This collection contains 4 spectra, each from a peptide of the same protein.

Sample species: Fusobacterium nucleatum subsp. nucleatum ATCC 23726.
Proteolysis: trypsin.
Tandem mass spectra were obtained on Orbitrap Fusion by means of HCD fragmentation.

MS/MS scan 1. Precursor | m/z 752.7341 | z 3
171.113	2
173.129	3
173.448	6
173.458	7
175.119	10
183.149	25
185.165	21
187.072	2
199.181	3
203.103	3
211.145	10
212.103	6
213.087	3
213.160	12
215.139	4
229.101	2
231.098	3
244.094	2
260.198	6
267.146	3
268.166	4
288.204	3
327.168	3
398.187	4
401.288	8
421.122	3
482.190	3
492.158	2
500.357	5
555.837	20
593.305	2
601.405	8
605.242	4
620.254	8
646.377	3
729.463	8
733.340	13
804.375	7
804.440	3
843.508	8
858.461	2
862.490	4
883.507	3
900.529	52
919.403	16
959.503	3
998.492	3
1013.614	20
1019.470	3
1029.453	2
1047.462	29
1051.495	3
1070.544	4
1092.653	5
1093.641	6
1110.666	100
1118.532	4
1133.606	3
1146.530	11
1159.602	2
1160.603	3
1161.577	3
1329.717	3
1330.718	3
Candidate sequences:
1) KAC[+57.0215]EMLADAGVPLGNQTVLLR (0.99)
Fragment annotation: y1 = 175.119 | y2 = 288.204 | y3 = 401.288 | y4 = 500.357 | y5 = 601.405 | y6 = 729.463 | y7 = 843.508 | y8 = 900.529 | y9 = 1013.614 | y10 = 1110.666 | y10²⁺ = 555.837 | b5 = 620.254 | b6 = 733.340 | b7 = 804.375 | b8 = 919.403 | b10 = 1047.462 | b11 = 1146.530 | y8-NH3 = 883.507 | y10-H2O = 1092.653 | y10-NH3 = 1093.641 | b10-H2O = 1029.453 | a10 = 1019.470 | a11 = 1118.532 | internal LG = 171.113 | internal PL-CO = 183.149 | internal VL-CO = 185.165 | internal AD = 187.072 | internal PL = 211.145 | internal VL = 213.160 | internal DAG = 244.094 | internal PLG = 268.166 | internal C[+57.0215]EM = 421.122 | internal AC[+57.0215]EM = 492.158

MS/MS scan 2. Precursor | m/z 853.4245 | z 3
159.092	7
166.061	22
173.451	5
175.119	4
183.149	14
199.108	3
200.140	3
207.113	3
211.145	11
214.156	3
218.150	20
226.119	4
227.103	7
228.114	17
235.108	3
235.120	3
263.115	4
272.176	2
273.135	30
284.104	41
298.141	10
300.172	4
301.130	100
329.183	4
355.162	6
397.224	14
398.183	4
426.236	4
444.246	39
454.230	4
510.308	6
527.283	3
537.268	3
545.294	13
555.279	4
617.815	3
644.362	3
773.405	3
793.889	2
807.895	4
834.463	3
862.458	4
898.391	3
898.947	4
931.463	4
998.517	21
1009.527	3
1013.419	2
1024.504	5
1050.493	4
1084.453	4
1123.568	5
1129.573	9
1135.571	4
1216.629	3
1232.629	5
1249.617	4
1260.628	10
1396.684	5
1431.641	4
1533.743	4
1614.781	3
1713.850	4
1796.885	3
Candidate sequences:
1) YHPIWLNTHFNHPQEVTPEAK (0.99)
Fragment annotation: y2 = 218.150 | y4 = 444.246 | y5 = 545.294 | y6 = 644.362 | y7 = 773.405 | y9 = 998.517 | y10 = 1135.571 | y11 = 1249.617 | y12 = 1396.684 | y13 = 1533.743 | y16²⁺ = 931.463 | y17²⁺ = 1024.504 | y19²⁺ = 1129.573 | b2 = 301.130 | b3 = 398.183 | y2-H2O = 200.140 | y3-H2O = 329.183 | y4-H2O = 426.236 | y5-H2O = 527.283 | b7-NH3²⁺ = 454.230 | a2 = 273.135 | internal PI-CO = 183.149 | internal TP = 199.108 | internal PI = 211.145 | internal PQ = 226.119 | internal PE = 227.103 | internal HP = 235.120 | internal IW-CO = 272.176 | internal PEA = 298.141 | internal IW = 300.172 | internal PQE = 355.162 | internal PIW = 397.224 | internal PIWL = 510.308 | internal PQEVT = 555.279 | imm W = 159.092

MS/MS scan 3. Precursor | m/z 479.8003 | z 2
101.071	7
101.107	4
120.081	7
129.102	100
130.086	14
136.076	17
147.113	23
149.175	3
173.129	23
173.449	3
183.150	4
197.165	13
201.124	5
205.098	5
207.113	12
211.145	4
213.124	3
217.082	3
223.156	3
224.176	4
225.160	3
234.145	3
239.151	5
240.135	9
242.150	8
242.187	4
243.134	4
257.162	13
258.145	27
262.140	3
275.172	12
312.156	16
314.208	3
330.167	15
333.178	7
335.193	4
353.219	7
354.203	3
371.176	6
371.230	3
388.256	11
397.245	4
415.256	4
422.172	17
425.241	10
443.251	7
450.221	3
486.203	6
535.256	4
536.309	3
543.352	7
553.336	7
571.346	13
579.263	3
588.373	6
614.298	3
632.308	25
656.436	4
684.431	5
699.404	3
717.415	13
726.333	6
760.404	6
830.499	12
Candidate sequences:
1) KLESIIQK (0.99)
Fragment annotation: y1 = 147.113 | y2 = 275.172 | y3 = 388.256 | y5 = 588.373 | y6 = 717.415 | y7 = 830.499 | b2 = 242.187 | b3 = 371.230 | b5 = 571.346 | b6 = 684.431 | y1-H2O = 129.102 | y1-NH3 = 130.086 | y2-H2O = 257.162 | y2-NH3 = 258.145 | y6-H2O = 699.404 | b2-H2O = 224.176 | b2-NH3 = 225.160 | b3-H2O = 353.219 | b3-NH3 = 354.203 | b5-H2O = 553.336 | a1 = 101.107 | a5 = 543.352 | a6 = 656.436 | internal LES-H2O = 312.156 | internal SII = 314.208 | internal LES = 330.167 | internal LESI = 443.251 | imm Q = 101.071

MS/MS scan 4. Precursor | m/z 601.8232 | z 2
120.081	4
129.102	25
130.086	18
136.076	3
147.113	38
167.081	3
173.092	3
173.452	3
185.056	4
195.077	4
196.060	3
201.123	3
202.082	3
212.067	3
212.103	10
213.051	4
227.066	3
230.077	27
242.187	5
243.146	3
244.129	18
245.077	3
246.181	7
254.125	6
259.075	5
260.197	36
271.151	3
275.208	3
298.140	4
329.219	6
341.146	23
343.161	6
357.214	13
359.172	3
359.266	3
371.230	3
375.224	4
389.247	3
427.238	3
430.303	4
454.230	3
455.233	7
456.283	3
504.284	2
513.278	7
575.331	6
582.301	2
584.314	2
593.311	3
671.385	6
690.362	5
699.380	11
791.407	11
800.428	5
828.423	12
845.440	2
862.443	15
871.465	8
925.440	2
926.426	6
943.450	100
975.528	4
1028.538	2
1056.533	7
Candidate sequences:
1) NRLESVEDLK (0.99)
Fragment annotation: y1 = 147.113 | y2 = 260.197 | y3 = 375.224 | y6 = 690.362 | b2 = 271.151 | b4 = 513.278 | b6 = 699.380 | b7 = 828.423 | b8 = 943.450 | b9 = 1056.533 | y1-H2O = 129.102 | y1-NH3 = 130.086 | y2-H2O = 242.187 | y3-H2O = 357.214 | b2-NH3 = 254.125 | b5-H2O = 582.301 | b8-H2O = 925.440 | b8-NH3 = 926.426 | a6 = 671.385 | a7 = 800.428 | a9 = 1028.538 | prec-NH3²⁺ = 593.311 | internal ED-H2O = 227.066 | internal ED = 245.077
Likely also present: DNLATDWNKK/2 at m/z 602.80, with b2 = 230.077 | y2 = 275.208 | b3 = 343.161 | y4 = 575.331 | y6 = 791.407 | y7 = 862.443 | y8 = 975.528

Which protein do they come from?
L-lysine 2,3-aminomutase (kamA, Q8RHX4).

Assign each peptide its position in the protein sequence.
NRLESVEDLK (28-37), KLESIIQK (182-189), YHPIWLNTHFNHPQEVTPEAK (224-244), KACEMLADAGVPLGNQTVLLR (245-265).

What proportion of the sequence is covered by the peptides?
Coverage: 60 of 425 residues, 14%.